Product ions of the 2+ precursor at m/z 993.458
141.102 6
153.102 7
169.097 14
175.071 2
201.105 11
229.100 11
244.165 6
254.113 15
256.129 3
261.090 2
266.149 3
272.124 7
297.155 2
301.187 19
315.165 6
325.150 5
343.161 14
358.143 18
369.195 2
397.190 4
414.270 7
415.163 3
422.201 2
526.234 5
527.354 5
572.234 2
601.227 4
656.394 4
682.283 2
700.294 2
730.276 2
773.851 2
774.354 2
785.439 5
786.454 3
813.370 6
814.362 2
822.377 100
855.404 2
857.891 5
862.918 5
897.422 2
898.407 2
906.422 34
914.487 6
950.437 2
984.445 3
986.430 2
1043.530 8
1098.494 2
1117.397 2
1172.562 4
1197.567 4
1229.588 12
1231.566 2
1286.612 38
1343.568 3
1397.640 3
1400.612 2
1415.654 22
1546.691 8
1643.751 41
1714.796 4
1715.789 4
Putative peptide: SSPAPMEGGEEEEELLGPK
Posterior probability: 0.99
PTMs: none
Chemical formula: C83H132N20O34S
Explained intensity: 91%
Backbone bonds with an ion: 16 of 18
Protein: AT-rich interactive domain-containing protein 1A (ARID1A, O14497)
Species: Homo sapiens
Residues the ladder does not order: P18-K19
Marked peaks: internal-PA-CO at 141.10; internal-PA at 169.10; b2 at 175.07; internal-PM-CO at 201.11; internal-PM at 229.10; y2 at 244.17; b3-H2O at 254.11; internal-SPA at 256.13; internal-ME at 261.09; internal-PAP at 266.15; b3 at 272.12; y3 at 301.19; a4 at 315.17; b4-H2O at 325.15; b4 at 343.16; internal-PME at 358.14; internal-PAPM at 397.19; y4 at 414.27; internal-PMEG at 415.16; b5-H2O at 422.20; internal-PAPME at 526.23; y5 at 527.35; internal-PMEGGE at 601.23; y6 at 656.39; b7-H2O at 682.28; b7 at 700.29; y14^2+ at 773.85; y14^2+ isotope at 774.35; y7 at 785.44; y15-H2O^2+ at 813.37; y15^2+ at 822.38; y16^2+ at 857.89; y17-H2O^2+ at 897.42; y17^2+ at 906.42; y8 at 914.49; prec-H2O^2+ at 984.45; y9 at 1043.53; y10 at 1172.56; y11 at 1229.59; y12 at 1286.61; y13-H2O at 1397.64; y13 at 1415.65; y14 at 1546.69; y15 at 1643.75; y16 at 1714.80; y16 isotope at 1715.79

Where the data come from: The biological source of the sample is Homo sapiens. Sample details: material: peripheral blood mononuclear cell nuclear extract; treatment: none (nuclear proteome); extract: nuclear extract, FASP digest; method: label-free, SAX fractionation; fraction: SAX pH 3. Method used for fragmentation: HCD.